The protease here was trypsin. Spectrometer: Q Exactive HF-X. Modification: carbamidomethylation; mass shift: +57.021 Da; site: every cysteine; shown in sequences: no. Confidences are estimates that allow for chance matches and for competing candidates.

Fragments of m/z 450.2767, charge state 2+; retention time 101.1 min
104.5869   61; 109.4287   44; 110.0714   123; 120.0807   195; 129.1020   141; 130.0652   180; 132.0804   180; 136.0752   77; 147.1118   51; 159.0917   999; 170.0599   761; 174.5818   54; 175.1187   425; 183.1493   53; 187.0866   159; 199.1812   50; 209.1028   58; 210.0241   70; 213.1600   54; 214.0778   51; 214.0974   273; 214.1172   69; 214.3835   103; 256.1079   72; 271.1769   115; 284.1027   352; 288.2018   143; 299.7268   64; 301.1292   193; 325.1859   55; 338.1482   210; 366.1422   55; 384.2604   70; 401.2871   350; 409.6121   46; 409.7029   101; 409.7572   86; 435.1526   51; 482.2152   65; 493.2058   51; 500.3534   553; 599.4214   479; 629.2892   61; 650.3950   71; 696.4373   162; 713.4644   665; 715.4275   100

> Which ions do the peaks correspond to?
175.1187: y1, 288.2018: y2, 401.2871: y3, 500.3534: y4, 599.4214: y5, 713.4644: y6, 301.1292: b2, 271.1769: y2-NH3, 384.2604: y3-NH3, 696.4373: y6-NH3, 284.1027: b2-NH3, 213.1600: int VL, 214.1172: int NV, 159.0917: immonium W

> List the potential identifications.
WNVVLLR
Certainty: 0.99

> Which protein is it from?
UDP-glucose 4-epimerase (DPMN_082222, A0A9D3Y9L2, Dreissena polymorpha), residues 215 to 221; number of other genes with the same peptide: 7.

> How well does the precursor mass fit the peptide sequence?
Theoretical m/z = 450.2767, thus error = 0.0 ppm.